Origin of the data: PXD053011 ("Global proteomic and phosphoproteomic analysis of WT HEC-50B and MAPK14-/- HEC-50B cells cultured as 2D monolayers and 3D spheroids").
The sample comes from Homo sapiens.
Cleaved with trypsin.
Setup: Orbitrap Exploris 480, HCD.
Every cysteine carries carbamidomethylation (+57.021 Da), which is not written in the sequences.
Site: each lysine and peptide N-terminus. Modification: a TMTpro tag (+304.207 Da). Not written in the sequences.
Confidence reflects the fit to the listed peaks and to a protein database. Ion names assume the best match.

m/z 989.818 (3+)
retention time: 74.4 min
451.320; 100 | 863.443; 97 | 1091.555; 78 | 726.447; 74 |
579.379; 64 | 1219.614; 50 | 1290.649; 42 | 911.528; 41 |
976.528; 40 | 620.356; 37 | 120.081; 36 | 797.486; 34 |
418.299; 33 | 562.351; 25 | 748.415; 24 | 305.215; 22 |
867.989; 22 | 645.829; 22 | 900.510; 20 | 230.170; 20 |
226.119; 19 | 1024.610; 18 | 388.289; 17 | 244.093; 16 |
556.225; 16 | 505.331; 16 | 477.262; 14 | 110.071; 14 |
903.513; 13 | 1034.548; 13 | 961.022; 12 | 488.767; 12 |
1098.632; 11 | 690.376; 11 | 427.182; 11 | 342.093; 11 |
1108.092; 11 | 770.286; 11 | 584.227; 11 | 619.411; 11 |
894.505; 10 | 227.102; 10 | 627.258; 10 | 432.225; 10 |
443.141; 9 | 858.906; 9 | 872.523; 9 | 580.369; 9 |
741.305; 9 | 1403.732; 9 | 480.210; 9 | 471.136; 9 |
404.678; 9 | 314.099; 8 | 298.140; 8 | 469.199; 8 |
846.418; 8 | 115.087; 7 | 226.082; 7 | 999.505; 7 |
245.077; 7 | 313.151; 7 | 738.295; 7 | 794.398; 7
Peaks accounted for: y1 at 451.32; y2 at 579.38; y3 at 726.45; y4 at 797.49; y5 at 911.53; y6 at 1024.61; b1 at 418.30; b2 at 505.33; b3 at 620.36; b4 at 748.42; b5 at 863.44; b6 at 976.53; b7 at 1091.56; b8 at 1219.61; b9 at 1290.65; b10 at 1403.73; y2-NH3 at 562.35; y5-NH3 at 894.51; b5-NH3 at 846.42; int DQ at 244.09; int DE at 245.08; immonium F at 120.08; tag ion at 305.22
Peptide candidates:
1) LSDQDLDQALS(ph)DEELNAFQK	firm, 99%
PTMs: phosphorylation on S11
Chemical formula: C112[13C]14H202N27[15N]4O48P
Share of listed intensity explained: 65%
Protein: Mitochondrial Rho GTPase 2 (RHOT2, Q8IXI1)
Species: Homo sapiens
Precursor neutral mass: 2966.432 Da
Order not fixed by the main ion series: S11-E14